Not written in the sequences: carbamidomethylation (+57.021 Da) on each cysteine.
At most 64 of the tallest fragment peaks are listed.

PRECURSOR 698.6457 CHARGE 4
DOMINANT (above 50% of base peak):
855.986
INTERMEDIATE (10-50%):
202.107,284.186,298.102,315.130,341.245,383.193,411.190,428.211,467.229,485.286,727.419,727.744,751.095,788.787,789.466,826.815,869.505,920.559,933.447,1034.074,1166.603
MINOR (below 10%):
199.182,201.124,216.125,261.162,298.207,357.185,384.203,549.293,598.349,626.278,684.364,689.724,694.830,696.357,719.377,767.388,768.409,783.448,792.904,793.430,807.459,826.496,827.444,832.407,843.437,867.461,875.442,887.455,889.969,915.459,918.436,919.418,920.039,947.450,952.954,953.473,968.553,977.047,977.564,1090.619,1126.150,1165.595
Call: ANELIAINNKPAALELLHSVFTTRR
Confidence in the match: fairly confident
PTMs: none | Elemental formula: C124H207N37O36 | Theoretical neutral mass: 2790.5504 Da | Precursor error: +1.2 ppm | Share of listed intensity explained: 43% | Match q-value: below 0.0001 | Protein: Eukaryotic translation initiation factor 3 subunit A (EIF3a, D7FZL6) | Taxon: Ectocarpus siliculosus | Precursor neutral mass: 2790.554 Da
Peak assignments:
y14^2	807.459
y15^2	855.986
y16^2	920.039
y17^2	977.047
y18^2	1034.074
y18^3	689.724
y19^2	1090.619
y19^3	727.419
y20^2	1126.150
y20^3	751.095
y21^3	788.787
y22^3	826.496
y23^3	869.505
b3	315.130
b4	428.211
y17-17^2	968.553
b3-17	298.102
b4-17	411.190

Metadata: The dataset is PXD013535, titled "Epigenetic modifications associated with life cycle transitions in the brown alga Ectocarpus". The specimen is from Ectocarpus siliculosus. Sample details: strain: Ec32; material: histones from isolated nuclei; extract: acid-extracted histones, SDS-PAGE gel band, protease digest. Digestion enzyme: trypsin. Instrument = Q Exactive HF-X; fragmentation = HCD.